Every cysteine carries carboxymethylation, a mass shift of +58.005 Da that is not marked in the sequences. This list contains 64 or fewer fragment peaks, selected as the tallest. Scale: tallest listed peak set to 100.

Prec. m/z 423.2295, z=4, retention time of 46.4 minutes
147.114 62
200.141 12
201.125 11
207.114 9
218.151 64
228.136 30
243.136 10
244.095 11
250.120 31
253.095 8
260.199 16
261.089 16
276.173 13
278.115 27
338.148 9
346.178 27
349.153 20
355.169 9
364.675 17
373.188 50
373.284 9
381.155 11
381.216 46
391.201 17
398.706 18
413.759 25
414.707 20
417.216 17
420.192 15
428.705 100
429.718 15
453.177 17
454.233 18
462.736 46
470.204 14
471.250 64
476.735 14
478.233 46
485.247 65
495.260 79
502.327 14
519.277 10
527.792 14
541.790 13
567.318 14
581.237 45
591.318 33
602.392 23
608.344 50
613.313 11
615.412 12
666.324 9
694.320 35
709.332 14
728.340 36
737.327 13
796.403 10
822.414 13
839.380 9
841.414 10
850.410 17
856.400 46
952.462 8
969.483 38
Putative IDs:
* FKAEHDQLLLNYAK | 99%
PTMs: none; Chemical formula: C78H120N20O22; Monoisotopic mass: 1688.8886 Da; Mass error: +0.2 ppm; Intensity explained: 60%; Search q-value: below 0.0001; From protein: Lamin-B1 (Lmnb1, P14733); Protein's organism: Mus musculus
Peaks accounted for: 147.11 y1, 218.15 y2, 381.22 y3, 495.26 y4, 608.34 y5, 276.17 b2, 613.31 b5, 728.34 b6, 364.68 b6 2+, 856.40 b7, 428.71 b7 2+, 969.48 b8, 485.25 b8 2+, 541.79 b9 2+, 200.14 y2-H2O, 201.13 y2-NH3, 478.23 y4-NH3, 591.32 y5-NH3, 839.38 b7-NH3, 420.19 b7-NH3 2+, 952.46 b8-NH3, 476.74 b8-NH3 2+, 228.14 internal LN, 244.10 internal DQ, 250.12 internal NY-CO, 253.10 internal HD, 278.12 internal NY, 338.15 internal AEH, 349.15 internal NYA, 381.16 internal HDQ, 391.20 internal LNY, 453.18 internal AEHD

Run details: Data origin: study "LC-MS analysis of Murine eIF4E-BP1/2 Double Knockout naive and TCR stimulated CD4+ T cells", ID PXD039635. Origin (species): Mus musculus. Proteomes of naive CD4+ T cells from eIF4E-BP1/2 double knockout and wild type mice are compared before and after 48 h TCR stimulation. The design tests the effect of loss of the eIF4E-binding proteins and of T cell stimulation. Recorded for this sample: material: CD4+ T cells. Digestion: trypsin. Mass spectrometer used: Orbitrap Fusion.